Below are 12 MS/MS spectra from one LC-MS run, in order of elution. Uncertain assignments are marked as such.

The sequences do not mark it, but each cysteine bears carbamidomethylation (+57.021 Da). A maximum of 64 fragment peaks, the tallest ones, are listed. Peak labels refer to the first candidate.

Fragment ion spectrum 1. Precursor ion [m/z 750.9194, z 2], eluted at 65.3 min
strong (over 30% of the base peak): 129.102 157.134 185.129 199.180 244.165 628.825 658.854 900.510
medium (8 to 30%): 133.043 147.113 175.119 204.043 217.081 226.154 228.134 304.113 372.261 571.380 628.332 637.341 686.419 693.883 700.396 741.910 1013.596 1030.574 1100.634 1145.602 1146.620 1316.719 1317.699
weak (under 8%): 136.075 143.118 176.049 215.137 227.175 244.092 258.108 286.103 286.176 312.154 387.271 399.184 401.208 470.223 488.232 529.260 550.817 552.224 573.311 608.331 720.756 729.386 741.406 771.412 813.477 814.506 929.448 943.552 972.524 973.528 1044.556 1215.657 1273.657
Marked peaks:
m/z 175.119: y1 +R
m/z 387.271: y3 +VL
m/z 686.419: y6 +DAI
m/z 814.506: y7 +K
m/z 943.552: y8 +E
m/z 1030.574: y9 +S
m/z 1145.602: y10 +D
m/z 573.311: y10²⁺
m/z 1273.657: y11 +Q
m/z 637.341: y11²⁺
m/z 693.883: y12²⁺ +L
m/z 227.175: b2 +IL
m/z 929.448: b8
m/z 628.332: y11-H2O²⁺
m/z 628.825: y11-NH3²⁺
m/z 199.180: a2
m/z 741.406: parent-H2O²⁺
m/z 741.910: parent-NH3²⁺
Rank 1: ILQDSEKDAIVLR selected as M+1 (0.90)
Share of listed intensity explained: 28% | Source protein: Serine/threonine-protein phosphatase 2A activator (NEMVEDRAFT_v1g175766, A7SZJ1) | Protein positions: 161-173

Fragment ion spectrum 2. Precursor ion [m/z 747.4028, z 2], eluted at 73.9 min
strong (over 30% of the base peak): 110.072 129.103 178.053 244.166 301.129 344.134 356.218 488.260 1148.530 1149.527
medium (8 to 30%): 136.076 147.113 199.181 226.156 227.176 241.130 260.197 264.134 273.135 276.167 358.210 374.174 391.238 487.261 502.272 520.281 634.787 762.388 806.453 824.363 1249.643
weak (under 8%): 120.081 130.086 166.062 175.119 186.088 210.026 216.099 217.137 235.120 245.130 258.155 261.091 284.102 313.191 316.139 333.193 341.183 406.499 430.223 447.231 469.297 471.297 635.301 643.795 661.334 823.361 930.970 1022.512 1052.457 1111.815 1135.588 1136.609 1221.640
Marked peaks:
m/z 147.113: y1 +K
m/z 244.166: y2 +P
m/z 358.210: y3 +N
m/z 471.297: y4 +L
m/z 258.155: b2 +TR
m/z 502.272: b4 +PF
m/z 762.388: b6 +PY
m/z 430.223: b7²⁺ +P
m/z 1022.512: b8 +Y
m/z 1135.588: b9 +L
m/z 1249.643: b10 +N
m/z 129.103: y1-H2O
m/z 130.086: y1-NH3
m/z 226.156: y2-H2O
m/z 341.183: y3-NH3
m/z 241.130: b2-NH3
m/z 1221.640: a10
m/z 120.081: immonium F
m/z 136.076: immonium Y
Rank 1: TRPFPYPYLNPK selected as M+1 (0.99)
Share of listed intensity explained: 27% | Source protein: Arachidonate 5-lipoxygenase (NEMVEDRAFT_v1g229180, A7S1H7) | Protein positions: 589-600

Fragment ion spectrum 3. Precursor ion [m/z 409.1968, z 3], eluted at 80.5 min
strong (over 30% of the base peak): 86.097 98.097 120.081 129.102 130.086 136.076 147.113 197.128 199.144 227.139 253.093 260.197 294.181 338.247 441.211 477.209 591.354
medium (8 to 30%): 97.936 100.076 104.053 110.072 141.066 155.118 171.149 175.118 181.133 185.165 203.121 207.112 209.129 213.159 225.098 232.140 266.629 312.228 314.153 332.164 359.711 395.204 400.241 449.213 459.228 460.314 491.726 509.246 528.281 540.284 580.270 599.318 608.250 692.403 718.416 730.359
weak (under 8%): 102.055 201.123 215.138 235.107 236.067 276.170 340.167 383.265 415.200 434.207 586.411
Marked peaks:
m/z 147.113: y1 +K
m/z 294.181: y2 +F
m/z 528.281: y4 +SF
m/z 599.318: y5 +A
m/z 730.359: y6 +M
m/z 434.207: y7²⁺ +H
m/z 491.726: y8²⁺ +D
m/z 129.102: y1-H2O
m/z 130.086: y1-NH3
m/z 276.170: y2-H2O
m/z 477.209: b4-H2O
m/z 608.250: b5-H2O
m/z 102.055: a1
m/z 215.138: a2
m/z 86.097: immonium L/I
m/z 104.053: immonium M
m/z 110.072: immonium H
m/z 120.081: immonium F
Rank 1: ELDHMASFFK selected as M+1 (0.99)
Share of listed intensity explained: 41% | Source protein: Xylose isomerase (NEMVEDRAFT_v1g229384, A7S4Q7) | Protein positions: 168-177

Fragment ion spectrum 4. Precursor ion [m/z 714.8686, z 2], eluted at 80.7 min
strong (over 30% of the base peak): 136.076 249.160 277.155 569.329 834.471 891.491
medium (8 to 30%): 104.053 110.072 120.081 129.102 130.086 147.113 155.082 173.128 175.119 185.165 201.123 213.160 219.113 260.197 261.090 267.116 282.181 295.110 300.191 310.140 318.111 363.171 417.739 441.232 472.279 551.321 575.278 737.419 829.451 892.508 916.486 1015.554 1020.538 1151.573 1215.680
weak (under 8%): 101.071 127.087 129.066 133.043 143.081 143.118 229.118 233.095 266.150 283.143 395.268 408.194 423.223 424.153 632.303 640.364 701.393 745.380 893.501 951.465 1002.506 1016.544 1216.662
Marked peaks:
m/z 147.113: y1 +K
m/z 260.197: y2 +I
m/z 472.279: y4 +PD
m/z 569.329: y5 +P
m/z 640.364: y6 +A
m/z 737.419: y7 +P
m/z 834.471: y8 +P
m/z 417.739: y8²⁺
m/z 891.491: y9 +G
m/z 1020.538: y10 +E
m/z 1151.573: y11 +M
m/z 277.155: b2 +IY
m/z 408.194: b3 +M
m/z 129.102: y1-H2O
m/z 130.086: y1-NH3
m/z 551.321: y5-H2O
m/z 249.160: a2
m/z 127.087: int. GP-CO
m/z 155.082: int. GP
m/z 201.123: int. DI-CO
m/z 229.118: int. DI
m/z 233.095: int. ME-CO
m/z 261.090: int. ME
m/z 266.150: int. PPA
m/z 267.116: int. YM-CO
m/z 295.110: int. YM
m/z 310.140: int. PPD
m/z 318.111: int. MEG
m/z 423.223: int. PPDI
m/z 424.153: int. YME
m/z 575.278: int. PPAPPD
m/z 104.053: immonium M
m/z 136.076: immonium Y
Rank 1: IYMEGPPAPPDIK selected as M+1 (0.99)
Share of listed intensity explained: 72%

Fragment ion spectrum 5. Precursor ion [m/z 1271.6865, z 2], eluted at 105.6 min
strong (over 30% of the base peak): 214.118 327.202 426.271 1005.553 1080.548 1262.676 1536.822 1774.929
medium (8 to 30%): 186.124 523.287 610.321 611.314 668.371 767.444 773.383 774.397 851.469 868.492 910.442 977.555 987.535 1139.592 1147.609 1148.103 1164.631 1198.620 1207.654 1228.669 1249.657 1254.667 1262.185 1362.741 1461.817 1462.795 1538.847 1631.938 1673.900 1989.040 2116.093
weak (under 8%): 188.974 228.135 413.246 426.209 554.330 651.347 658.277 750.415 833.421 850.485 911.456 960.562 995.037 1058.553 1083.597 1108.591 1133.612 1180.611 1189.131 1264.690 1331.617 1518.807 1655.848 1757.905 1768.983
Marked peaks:
m/z 523.287: y4
m/z 610.321: y5 +S
m/z 773.383: y6 +Y
m/z 910.442: y7 +H
m/z 1080.548: y9 +GL
m/z 1536.822: y13
m/z 1673.900: y14 +H
m/z 1774.929: y15 +T
m/z 2116.093: y18 +QNV
m/z 1058.553: y18²⁺
m/z 1164.631: y20²⁺ +LV
m/z 214.118: b2 +NV
m/z 327.202: b3 +L
m/z 426.271: b4 +V
m/z 554.330: b5 +Q
m/z 668.371: b6 +N
m/z 767.444: b7 +V
m/z 868.492: b8 +T
m/z 1005.553: b9 +H
m/z 1249.657: b11 +PF
m/z 1362.741: b12 +L
m/z 1461.817: b13 +V
m/z 1631.938: b15 +GL
m/z 1768.983: b16 +H
m/z 1147.609: b20²⁺
m/z 1518.807: y13-H2O
m/z 1655.848: y14-H2O
m/z 1757.905: y15-NH3
m/z 651.347: b6-NH3
m/z 750.415: b7-NH3
m/z 850.485: b8-H2O
m/z 851.469: b8-NH3
m/z 987.535: b9-H2O
m/z 1189.131: b21-H2O²⁺
m/z 186.124: a2
m/z 977.555: a9
m/z 1262.185: parent-H2O²⁺
m/z 1262.676: parent-NH3²⁺
m/z 228.135: int. VQ
m/z 1148.103: b20²⁺ isotope
Rank 1: NVLVQNVTHPFLVGLHYSFQTK selected as M+1 (0.99)
Share of listed intensity explained: 78% | Source protein: Uncharacterized protein (NEMVEDRAFT_v1g115630, A7SEW2) | Protein positions: 124-145

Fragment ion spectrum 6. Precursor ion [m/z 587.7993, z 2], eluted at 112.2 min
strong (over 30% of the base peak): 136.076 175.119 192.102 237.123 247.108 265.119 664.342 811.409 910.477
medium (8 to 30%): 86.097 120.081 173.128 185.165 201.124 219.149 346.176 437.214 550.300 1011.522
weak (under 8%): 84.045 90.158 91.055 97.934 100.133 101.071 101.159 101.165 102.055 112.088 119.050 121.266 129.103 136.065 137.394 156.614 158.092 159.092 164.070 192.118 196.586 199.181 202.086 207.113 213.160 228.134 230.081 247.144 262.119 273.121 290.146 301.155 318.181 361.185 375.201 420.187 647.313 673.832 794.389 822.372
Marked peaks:
m/z 175.119: y1 +R
m/z 290.146: y2 +D
m/z 437.214: y3 +F
m/z 550.300: y4 +L
m/z 664.342: y5 +N
m/z 811.409: y6 +F
m/z 910.477: y7 +V
m/z 1011.522: y8 +T
m/z 265.119: b2 +YT
m/z 158.092: y1-NH3
m/z 273.121: y2-NH3
m/z 420.187: y3-NH3
m/z 647.313: y5-NH3
m/z 794.389: y6-NH3
m/z 247.108: b2-H2O
m/z 346.176: b3-H2O
m/z 237.123: a2
m/z 173.128: int. TV-CO
m/z 201.124: int. TV
m/z 219.149: int. VF-CO
m/z 228.134: int. NL
m/z 247.144: int. VF
m/z 262.119: int. FN
m/z 361.185: int. VFN
m/z 375.201: int. FNL
m/z 86.097: immonium L/I
m/z 112.088: immonium R-NH3
m/z 120.081: immonium F
m/z 136.076: immonium Y
Rank 1: YTVFNLFDR (0.75); or something unlisted (0.25)

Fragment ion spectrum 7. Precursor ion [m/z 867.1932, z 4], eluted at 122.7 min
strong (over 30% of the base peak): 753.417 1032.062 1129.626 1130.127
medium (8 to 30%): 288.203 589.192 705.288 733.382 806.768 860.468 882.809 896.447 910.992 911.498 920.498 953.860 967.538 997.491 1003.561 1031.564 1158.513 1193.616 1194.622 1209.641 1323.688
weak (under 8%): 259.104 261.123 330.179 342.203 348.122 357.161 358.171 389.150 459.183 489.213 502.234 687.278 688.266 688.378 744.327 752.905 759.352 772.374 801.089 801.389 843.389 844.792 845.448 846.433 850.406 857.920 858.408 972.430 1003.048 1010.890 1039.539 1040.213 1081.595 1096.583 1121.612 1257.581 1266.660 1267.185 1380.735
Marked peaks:
m/z 288.203: y2 +LR
m/z 752.905: y12²⁺
m/z 860.468: y14²⁺ +SK
m/z 910.992: y15²⁺ +T
m/z 967.538: y16²⁺ +L
m/z 1003.048: y17²⁺ +A
m/z 1031.564: y18²⁺ +G
m/z 1129.626: y20²⁺ +PV
m/z 753.417: y20³⁺
m/z 1209.641: y21²⁺ +C
m/z 806.768: y21³⁺
m/z 1323.688: y23²⁺ +DL
m/z 882.809: y23³⁺
m/z 920.498: y24³⁺ +I
m/z 1039.539: y28³⁺
m/z 348.122: b3 +SEM
m/z 705.288: b7
m/z 589.192: b6-NH3
m/z 687.278: b7-H2O
m/z 688.266: b7-NH3
m/z 259.104: int. SGN
m/z 261.123: int. PY
m/z 342.203: int. IDL
m/z 357.161: int. CPV
m/z 358.171: int. SGNV
m/z 389.150: int. DLC
m/z 502.234: int. IDLC
m/z 911.498: y15²⁺ isotope
m/z 1032.062: y18²⁺ isotope
m/z 1130.127: y20²⁺ isotope
Rank 1: SEMSGNVIDLCPVGALTSKPYAFVARPWELR selected as M+2 (0.90)
Share of listed intensity explained: 67% | Source protein: NADH-ubiquinone oxidoreductase 75 kDa subunit, mitochondrial (NEMVEDRAFT_v1g226219, A7RI03) | Protein positions: 224-254

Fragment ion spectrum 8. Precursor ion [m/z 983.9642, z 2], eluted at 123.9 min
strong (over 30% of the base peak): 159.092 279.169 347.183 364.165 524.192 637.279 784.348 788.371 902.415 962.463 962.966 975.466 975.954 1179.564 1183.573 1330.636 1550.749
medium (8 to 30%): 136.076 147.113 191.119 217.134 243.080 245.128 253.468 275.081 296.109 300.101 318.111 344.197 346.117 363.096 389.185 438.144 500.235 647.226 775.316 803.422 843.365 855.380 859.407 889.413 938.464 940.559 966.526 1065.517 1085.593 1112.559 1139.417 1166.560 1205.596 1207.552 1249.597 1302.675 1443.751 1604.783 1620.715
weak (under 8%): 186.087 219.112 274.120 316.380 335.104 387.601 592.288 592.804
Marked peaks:
m/z 147.113: y1 +K
m/z 364.165: y3 +GC
m/z 524.192: y4 +C
m/z 637.279: y5 +L
m/z 784.348: y6 +F
m/z 855.380: y7 +A
m/z 1065.517: y9 +PL
m/z 1179.564: y10 +N
m/z 347.183: b2 +[+43.0058]-FR
m/z 788.371: b6
m/z 902.415: b7 +N
m/z 500.235: b8²⁺ +P
m/z 1112.559: b9 +L
m/z 1183.573: b10 +A
m/z 592.288: b10²⁺
m/z 1330.636: b11 +F
m/z 1443.751: b12 +L
m/z 1166.560: b10-NH3
m/z 975.466: parent-NH3²⁺
m/z 191.119: int. AF-CO
m/z 219.112: int. AF
m/z 274.120: int. LC
Rank 1: [+43.0058]-FRPTQDNPLAFLCGCK (0.65); or something unlisted (0.35)

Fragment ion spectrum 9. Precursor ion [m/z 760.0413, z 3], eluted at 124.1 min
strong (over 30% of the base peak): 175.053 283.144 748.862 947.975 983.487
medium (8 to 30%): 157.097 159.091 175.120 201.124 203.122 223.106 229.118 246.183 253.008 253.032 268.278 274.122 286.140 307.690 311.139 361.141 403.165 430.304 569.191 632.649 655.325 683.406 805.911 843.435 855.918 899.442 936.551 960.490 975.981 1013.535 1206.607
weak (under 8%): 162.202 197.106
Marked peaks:
m/z 175.120: y1 +R
m/z 748.862: y12²⁺
m/z 855.918: y14²⁺ +TI
m/z 899.442: y15²⁺ +S
m/z 947.975: y16²⁺ +P
m/z 983.487: y17²⁺ +A
m/z 311.139: b2 +FY
m/z 283.144: a2
m/z 201.124: int. SI
m/z 229.118: int. ID
m/z 274.122: int. IC
m/z 286.140: int. PST
Rank 1: FYAPSTIFVDEIDSICSRR selected as M+2 (0.90)
Share of listed intensity explained: 55% | Source protein: Katanin p60 ATPase-containing subunit A1 (KATNA1, A7RMS0) | Protein positions: 293-311

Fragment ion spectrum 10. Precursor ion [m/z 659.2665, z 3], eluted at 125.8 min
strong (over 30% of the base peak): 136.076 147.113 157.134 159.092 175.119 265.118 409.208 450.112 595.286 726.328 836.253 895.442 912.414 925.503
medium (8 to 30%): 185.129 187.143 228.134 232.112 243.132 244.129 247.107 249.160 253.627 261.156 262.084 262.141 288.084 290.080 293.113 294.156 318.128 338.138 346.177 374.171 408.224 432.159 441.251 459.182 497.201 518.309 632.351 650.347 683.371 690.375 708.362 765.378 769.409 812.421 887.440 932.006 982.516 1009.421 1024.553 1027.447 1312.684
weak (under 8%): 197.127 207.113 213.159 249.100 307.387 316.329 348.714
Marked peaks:
m/z 147.113: y1 +K
m/z 262.141: y2 +D
m/z 409.208: y3 +F
m/z 595.286: y4 +W
m/z 726.328: y5 +M
m/z 912.414: y6 +W
m/z 290.080: b2 +CE
m/z 450.112: b3 +C
m/z 836.253: b7
m/z 244.129: y2-H2O
m/z 1009.421: y7-NH3
m/z 262.084: a2
m/z 288.084: int. GDD
m/z 159.092: immonium W
Rank 1: CECVGDDINWMWFDK selected as M+1 (0.98)
Share of listed intensity explained: 34% | Source protein: phosphoenolpyruvate carboxykinase (GTP) (NEMVEDRAFT_v1g166166, A7S416) | Protein positions: 296-310

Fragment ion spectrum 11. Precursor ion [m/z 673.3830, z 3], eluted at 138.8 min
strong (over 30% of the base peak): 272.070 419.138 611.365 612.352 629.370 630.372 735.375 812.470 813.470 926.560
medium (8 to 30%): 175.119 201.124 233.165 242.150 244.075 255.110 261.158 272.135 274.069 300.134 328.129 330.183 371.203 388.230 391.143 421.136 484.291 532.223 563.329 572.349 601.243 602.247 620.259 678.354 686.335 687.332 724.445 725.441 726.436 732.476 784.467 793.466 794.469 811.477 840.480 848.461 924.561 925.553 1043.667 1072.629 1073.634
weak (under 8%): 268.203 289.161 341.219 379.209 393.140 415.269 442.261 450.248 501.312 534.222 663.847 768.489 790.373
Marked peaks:
m/z 175.119: y1 +R
m/z 379.209: y3 +GF
m/z 450.248: y4 +A
m/z 563.329: y5 +L
m/z 678.354: y6 +D
m/z 735.375: y7 +G
m/z 848.461: y8 +L
Rank 1: VKEVLVTAESLLGDLAGFR selected as M+1 (0.90)
Share of listed intensity explained: 10% | Source protein: Cytoplasmic dynein 2 heavy chain 1 (NEMVEDRAFT_v1g244113, A7SBE7) | Protein positions: 504-522

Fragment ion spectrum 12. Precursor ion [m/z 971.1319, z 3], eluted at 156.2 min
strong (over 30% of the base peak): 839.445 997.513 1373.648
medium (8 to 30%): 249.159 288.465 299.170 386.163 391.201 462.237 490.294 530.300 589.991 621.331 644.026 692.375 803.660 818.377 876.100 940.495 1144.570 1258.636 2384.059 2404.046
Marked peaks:
m/z 490.294: y4
m/z 621.331: y5 +M
m/z 692.375: y6 +A
m/z 839.445: y7 +F
m/z 940.495: y8 +T
m/z 997.513: y9 +G
m/z 1144.570: y10 +F
m/z 1258.636: y11 +N
m/z 1373.648: y12 +D
m/z 391.201: b3 +LYN
m/z 462.237: b4 +A
m/z 818.377: b7-NH3
m/z 2404.046: b22-NH3
m/z 249.159: a2
m/z 299.170: int. NAI
Rank 1: LYNAIMEAGQEFGIDNFGTFAMTTLR selected as M+1 (0.90)
Share of listed intensity explained: 80% | Source protein: Dimethylglycine dehydrogenase, mitochondrial (NEMVEDRAFT_v1g243380, A7S7H8) | Protein positions: 696-721

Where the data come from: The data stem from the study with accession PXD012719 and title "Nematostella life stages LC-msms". Material from Nematostella vectensis was analysed. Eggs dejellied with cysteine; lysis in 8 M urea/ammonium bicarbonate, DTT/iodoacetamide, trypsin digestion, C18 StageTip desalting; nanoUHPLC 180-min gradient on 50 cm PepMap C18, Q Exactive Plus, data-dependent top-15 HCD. Protease used: trypsin. Tandem mass spectra were obtained by HCD.